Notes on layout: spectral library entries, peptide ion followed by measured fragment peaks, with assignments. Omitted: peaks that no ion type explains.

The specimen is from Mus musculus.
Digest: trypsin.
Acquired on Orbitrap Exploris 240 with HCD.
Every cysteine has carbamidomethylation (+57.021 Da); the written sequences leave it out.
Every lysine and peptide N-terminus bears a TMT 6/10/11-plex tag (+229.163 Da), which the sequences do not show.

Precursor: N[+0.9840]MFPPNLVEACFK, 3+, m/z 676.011
120.079  13.0% imm(F)
133.041  6.2% imm(C(cam))
185.162  1.5% LV-28 internal
195.109  1.5% PP internal
201.120  1.8% VE-28 internal
212.099  4.6% PN internal
213.156  1.8% LV internal
229.114  3.4% VE internal
230.166  17.3% intact tag
232.071  2.3% AC internal
309.151  19.7% PPN internal
325.182  2.0% PNL internal
345.191  17.6% b1
376.269  30.1% y1
422.232  5.0% PPNL internal
476.230  23.8% b2
523.336  27.9% y2
595.302  14.5% a3
605.284  2.0% b3-18
623.296  100.0% b3
683.363  25.3% y3
720.346  7.6% b4
754.398  23.8% y4
865.431  4.6% y5-18
883.438  23.0% y5
903.446  6.3% a6
931.438  50.9% b6
982.505  3.9% y6
1016.524  3.1% a7
1044.522  8.1% b7
Estimated confidence: 99%

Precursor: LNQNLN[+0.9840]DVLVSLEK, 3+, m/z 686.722
173.126  6.2% SL-28 internal
185.162  6.2% VL-28 internal
187.105  4.3% VS internal
201.120  3.2% SL internal
213.156  2.6% VL internal
229.115  1.9% LN[+0.9840] internal
230.166  15.6% intact tag
231.057  2.0% N[+0.9840]D internal
315.254  1.9% a1
343.248  4.6% b1
344.140  3.6% LN[+0.9840]D internal
376.269  31.3% y1
457.290  13.2% b2
458.180  2.1% NLN[+0.9840]D internal
487.300  3.4% y2-18
505.310  54.9% y2
557.353  3.3% a3
585.346  21.1% b3
618.392  23.5% y3
671.393  3.4% a4
682.361  2.8% b4-17
699.386  42.2% b4
705.422  59.3% y4
784.474  2.3% a5
786.477  2.3% y5-18
804.488  21.3% y5
812.466  8.0% b5
910.467  1.9% b6-17
917.569  8.0% y6
927.493  9.6% b6
1024.506  1.6% b7-18
1025.492  8.0% b7-17
1042.518  100.0% b7
1113.591  3.1% a8
1124.565  2.0% b8-17
1141.585  24.7% b8
1254.665  5.9% b9
Estimated confidence: 99%

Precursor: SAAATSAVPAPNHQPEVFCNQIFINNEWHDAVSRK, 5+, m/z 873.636
110.070  16.2% imm(H)
120.079  31.5% imm(F)
133.041  11.3% imm(C(cam))
169.095  8.2% PA internal
230.166  23.3% intact tag
275.076  9.4% CN internal
308.101  8.9% FC internal
349.156  8.6% PNH internal
376.270  13.4% y1
395.255  15.5% y5^2
459.269  20.3% b3
477.212  15.1% PNHQ internal
517.242  10.8% PAPNH internal
521.295  19.8% y7^2
530.305  21.5% b4
614.334  25.2% y8^2
631.350  22.0% b5
645.300  33.4% PAPNHQ internal
678.853  12.6% y9^2
700.371  36.1% b6-18
702.863  9.3% b13^2
718.381  39.1% b6
735.873  20.9% y10^2
766.891  29.9% b14^2
771.407  24.3% b7-18
784.383  15.4% y11-17^2
789.417  100.0% b7
789.501  32.6% y5
792.894  68.0% y11^2
849.435  39.6% y12^2
879.937  20.5% b16^2
887.498  8.1% y6-17
888.484  87.2% b8
904.529  16.0% y6
914.456  16.8% y13-17^2
922.968  92.4% y13^2
929.469  22.7% b17^2
979.509  29.3% y14^2
1003.003  14.6% b18^2
1041.584  20.1% y7
1056.572  16.2% b10
1227.660  11.3% y8
Estimated confidence: 99%

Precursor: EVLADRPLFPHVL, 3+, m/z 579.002
110.070  22.4% imm(H)
120.079  38.3% imm(F)
132.100  2.7% y1
207.121  11.7% PH-28 internal
230.166  11.6% intact tag
235.115  9.4% PH internal
359.207  6.3% b1
368.224  2.7% y3
457.262  12.2% b6^2
458.274  8.6% b2
505.788  4.1% b7^2
514.303  4.2% RPLF internal
562.328  60.9% b8^2
571.357  3.3% b3
635.861  100.0% b9^2
642.393  4.5% b4
684.388  10.6% b10^2
752.914  5.1% b11^2
757.417  13.6% b5
896.487  5.8% b6-17
Estimated confidence: 99%